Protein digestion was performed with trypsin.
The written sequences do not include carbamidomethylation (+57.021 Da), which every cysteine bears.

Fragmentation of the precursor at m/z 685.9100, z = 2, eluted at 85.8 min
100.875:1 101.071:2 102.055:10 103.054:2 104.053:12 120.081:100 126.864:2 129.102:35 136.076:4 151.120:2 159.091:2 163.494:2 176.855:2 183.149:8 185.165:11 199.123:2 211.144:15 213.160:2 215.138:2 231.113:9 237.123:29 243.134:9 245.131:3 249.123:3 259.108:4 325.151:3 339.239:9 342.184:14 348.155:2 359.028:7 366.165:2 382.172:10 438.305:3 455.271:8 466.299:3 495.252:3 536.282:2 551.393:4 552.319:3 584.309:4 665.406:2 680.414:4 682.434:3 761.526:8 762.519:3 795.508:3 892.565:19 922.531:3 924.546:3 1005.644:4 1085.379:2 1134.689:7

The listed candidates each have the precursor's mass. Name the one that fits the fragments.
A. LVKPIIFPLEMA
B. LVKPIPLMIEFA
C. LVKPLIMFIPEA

It is B, LVKPIPLMIEFA. b and y ions matched in the spectrum: 3 for A, 9 for B and 4 for C.

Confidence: secure
Fragment matches:
m/z 120.081: immonium F
m/z 237.123: y2
m/z 892.565: b8
m/z 211.144: int. PI
m/z 342.184: int. PLM
m/z 104.053: immonium M
m/z 185.165: a2
m/z 102.055: immonium E
m/z 243.134: int. IE
m/z 339.239: int. KPI
m/z 183.149: int. PI-CO
m/z 761.526: b7
m/z 455.271: int. IPLM
m/z 1134.689: b10
m/z 584.309: int. PLMIE
m/z 551.393: b5
m/z 1005.644: b9
m/z 762.519: b7 iso1
m/z 552.319: int. PIPLM
m/z 245.131: int. LM
m/z 438.305: b4
m/z 665.406: int. PIPLMI
m/z 348.155: y3-H2O
m/z 215.138: int. IE-CO
m/z 366.165: y3
m/z 213.160: b2